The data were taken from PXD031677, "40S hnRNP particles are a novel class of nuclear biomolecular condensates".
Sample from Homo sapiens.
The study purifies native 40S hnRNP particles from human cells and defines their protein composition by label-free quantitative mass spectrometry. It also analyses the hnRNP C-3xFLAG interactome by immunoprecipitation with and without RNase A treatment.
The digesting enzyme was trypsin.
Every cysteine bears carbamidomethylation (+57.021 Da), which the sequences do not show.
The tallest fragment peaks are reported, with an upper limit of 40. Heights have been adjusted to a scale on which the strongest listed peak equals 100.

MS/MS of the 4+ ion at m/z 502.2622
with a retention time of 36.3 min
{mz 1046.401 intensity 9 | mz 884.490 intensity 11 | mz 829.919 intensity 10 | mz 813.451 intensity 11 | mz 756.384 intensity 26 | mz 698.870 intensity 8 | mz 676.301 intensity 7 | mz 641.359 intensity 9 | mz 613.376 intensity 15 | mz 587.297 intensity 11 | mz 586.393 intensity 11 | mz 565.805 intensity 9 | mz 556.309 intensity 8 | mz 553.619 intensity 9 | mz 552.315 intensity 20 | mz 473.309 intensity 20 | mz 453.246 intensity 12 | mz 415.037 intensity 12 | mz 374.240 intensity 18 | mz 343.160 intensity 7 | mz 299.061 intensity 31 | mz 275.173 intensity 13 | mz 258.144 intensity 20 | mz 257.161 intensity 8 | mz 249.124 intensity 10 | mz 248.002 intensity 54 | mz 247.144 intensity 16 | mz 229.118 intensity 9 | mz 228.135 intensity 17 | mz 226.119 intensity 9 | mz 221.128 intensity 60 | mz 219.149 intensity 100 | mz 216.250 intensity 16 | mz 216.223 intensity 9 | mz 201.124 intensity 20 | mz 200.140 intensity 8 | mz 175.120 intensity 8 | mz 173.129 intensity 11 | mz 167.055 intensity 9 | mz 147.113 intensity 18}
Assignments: 147.113 [y1 +K], 275.173 [y2 +Q], 374.240 [y3 +V], 473.309 [y4 +V], 586.393 [y5 +I], 641.359 [y11 2+], 698.870 [y12 2+ +D], 756.384 [y13 2+ +D], 829.919 [y14 2+ +F], 553.619 [y14 3+], 587.297 [y15 3+ +T], 247.144 [b2 +FV], 257.161 [y2-H2O], 258.144 [y2-NH3], 219.149 [a2], 173.129 [int(VT-CO)], 200.140 [int(VQ-CO)], 201.124 [int(VT)], 221.128 [int(TF-CO)], 228.135 [int(VQ)], 249.124 [int(TF)]
First choice: FVTFDDHDTVDKIVVQK, 99%
Theoretical neutral mass: 2005.0157 Da
Precursor mass error: +2.0 ppm
Matched intensity: 61%
Bonds covered: 10 of 16
Protein's organism: Homo sapiens